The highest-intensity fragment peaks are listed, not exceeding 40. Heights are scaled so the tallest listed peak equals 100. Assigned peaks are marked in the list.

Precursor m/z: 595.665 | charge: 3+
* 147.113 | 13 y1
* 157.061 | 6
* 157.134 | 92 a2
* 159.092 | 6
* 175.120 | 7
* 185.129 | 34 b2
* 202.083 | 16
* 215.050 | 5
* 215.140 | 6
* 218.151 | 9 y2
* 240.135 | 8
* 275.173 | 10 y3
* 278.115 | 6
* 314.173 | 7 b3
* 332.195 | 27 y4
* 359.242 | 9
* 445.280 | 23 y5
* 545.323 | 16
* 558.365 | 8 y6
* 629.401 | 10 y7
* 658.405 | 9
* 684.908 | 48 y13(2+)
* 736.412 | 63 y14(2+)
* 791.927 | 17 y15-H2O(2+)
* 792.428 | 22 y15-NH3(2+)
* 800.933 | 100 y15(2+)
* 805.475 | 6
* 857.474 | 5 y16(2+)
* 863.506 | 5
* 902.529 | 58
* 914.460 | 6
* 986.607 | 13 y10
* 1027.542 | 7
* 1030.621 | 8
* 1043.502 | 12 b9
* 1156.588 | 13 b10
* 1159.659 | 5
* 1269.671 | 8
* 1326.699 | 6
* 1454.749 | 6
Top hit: ALECPERPFLAILGGAK 0.99
Chemical formula: C81H133N21O22S
Theoretical neutral mass: 1783.9655 Da
Explained intensity: 72%
Bonds covered: 13 of 16
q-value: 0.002
Order not shown by the fragments: P5-R7, P8-F9

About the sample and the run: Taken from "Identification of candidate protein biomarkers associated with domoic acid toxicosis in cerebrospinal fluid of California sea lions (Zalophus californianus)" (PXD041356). Taxonomy: Zalophus californianus. Proteomics of cerebrospinal fluid from stranded California sea lions to find candidate biomarkers of domoic acid toxicosis. Animals were grouped as acute toxicosis (n=8), chronic toxicosis (n=19) or no toxicosis (n=13), with 40 post-mortem CSF samples analysed label-free. Sample conditions: material: cerebrospinal fluid; setting: stranded animals in rehabilitation, collected post-mortem. The digest was prepared with trypsin. Which instrument? Orbitrap Fusion Lumos.